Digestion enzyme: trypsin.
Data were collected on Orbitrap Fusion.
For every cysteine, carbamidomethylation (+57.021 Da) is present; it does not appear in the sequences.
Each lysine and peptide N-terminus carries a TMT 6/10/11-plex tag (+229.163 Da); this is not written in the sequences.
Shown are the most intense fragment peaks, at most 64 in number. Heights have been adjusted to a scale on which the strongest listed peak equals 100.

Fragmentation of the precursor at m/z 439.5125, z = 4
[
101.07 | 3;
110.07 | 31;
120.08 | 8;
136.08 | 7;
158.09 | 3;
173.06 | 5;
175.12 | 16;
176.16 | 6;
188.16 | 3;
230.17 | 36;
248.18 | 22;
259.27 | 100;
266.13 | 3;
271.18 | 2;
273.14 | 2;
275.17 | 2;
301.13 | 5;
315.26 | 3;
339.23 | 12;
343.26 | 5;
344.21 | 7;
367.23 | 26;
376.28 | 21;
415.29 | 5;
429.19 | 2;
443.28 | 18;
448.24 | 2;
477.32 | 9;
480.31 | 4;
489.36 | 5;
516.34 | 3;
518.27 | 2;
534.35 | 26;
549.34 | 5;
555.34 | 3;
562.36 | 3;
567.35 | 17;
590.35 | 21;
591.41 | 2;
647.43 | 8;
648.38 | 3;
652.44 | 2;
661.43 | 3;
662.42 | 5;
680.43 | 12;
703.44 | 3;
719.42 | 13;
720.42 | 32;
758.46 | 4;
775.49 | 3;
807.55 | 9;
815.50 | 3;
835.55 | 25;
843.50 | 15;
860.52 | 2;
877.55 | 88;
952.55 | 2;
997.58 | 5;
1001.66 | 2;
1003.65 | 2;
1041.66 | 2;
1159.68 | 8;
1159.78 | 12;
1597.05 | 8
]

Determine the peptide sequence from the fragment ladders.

Since the precursor at m/z 439.5125 has charge 4+, its neutral mass is 1754.021 Da.

The y ladder begins at 19.018 (water plus a proton) and is read from the C-terminus:
y1 376.28: +357.26 = K(+229.16)
y2 477.32: +101.04 = T
y3 534.35: +57.03 = G
y4 647.43: +113.08 = L/I
y5 775.49: +128.06 = Q
Interval from the last y ion to the full peptide (MH+): 979.54 = a gap (residues unknown)

The b series is read from the N-terminus and starts from a proton (1.007):
b1 367.23: +366.22 = H with the terminal +229.16
b2 480.31: +113.08 = L/I
b3 567.35: +87.04 = S
b4 680.43: +113.08 = L/I
b5 843.50: +163.07 = Y

The complement of y 775.49 lies 137.05 from b 843.50: H

We match the spectrum to HLSIYHQIGTK, calculated mass 1754.024 Da. Telling L from I takes more than these masses.

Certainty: high
Explained peaks: imm. Q 101.07 | imm. H 110.07 | imm. Y 136.08 | cleaved tag 230.17 | b3-H2O(2+) 275.17 | a1 339.23 | b1 367.23 | y1 376.28 | int YHQ 429.19 | y2 477.32 | b2 480.31 | y3-H2O 516.34 | y3 534.35 | b3-H2O 549.34 | b3 567.35 | y4 647.43 | a4 652.44 | b4-H2O 662.42 | b4 680.43 | y5-NH3 758.46 | y5 775.49 | a5 815.50 | b5 843.50